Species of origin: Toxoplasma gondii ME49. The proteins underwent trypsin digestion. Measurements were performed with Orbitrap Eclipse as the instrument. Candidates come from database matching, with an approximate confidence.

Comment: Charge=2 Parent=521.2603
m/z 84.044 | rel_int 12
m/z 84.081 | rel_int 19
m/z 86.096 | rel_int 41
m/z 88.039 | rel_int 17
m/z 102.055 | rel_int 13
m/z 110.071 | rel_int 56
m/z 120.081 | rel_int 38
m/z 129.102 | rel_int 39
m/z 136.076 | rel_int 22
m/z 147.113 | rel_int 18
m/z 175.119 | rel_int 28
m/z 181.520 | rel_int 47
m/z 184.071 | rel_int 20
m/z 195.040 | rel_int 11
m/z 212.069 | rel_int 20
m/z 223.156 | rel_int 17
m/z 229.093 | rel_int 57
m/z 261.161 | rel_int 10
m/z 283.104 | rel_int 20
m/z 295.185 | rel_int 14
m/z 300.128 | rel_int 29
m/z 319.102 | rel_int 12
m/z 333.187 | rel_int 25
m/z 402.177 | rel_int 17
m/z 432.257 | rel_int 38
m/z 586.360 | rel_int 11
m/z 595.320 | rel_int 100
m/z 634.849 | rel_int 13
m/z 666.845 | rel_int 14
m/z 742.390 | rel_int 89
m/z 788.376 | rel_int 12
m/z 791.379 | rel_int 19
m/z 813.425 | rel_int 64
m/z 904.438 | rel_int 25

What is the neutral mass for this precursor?
Evaluating 2 × (m/z − 1.00728) gives 1040.506 Da.

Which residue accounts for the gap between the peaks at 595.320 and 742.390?
Measured gap 147.070 versus residue mass 147.068: a match to phenylalanine (F).

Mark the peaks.
y1 at 175.119; y3 at 333.187; y4 at 432.257; y5 at 595.320; y6 at 742.390; y7 at 813.425; b2 at 229.093; b3 at 300.128; b2-NH3 at 212.069; b3-NH3 at 283.104; F immonium at 120.081; Y immonium at 136.076

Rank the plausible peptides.
1. NNAFYVASR: very strong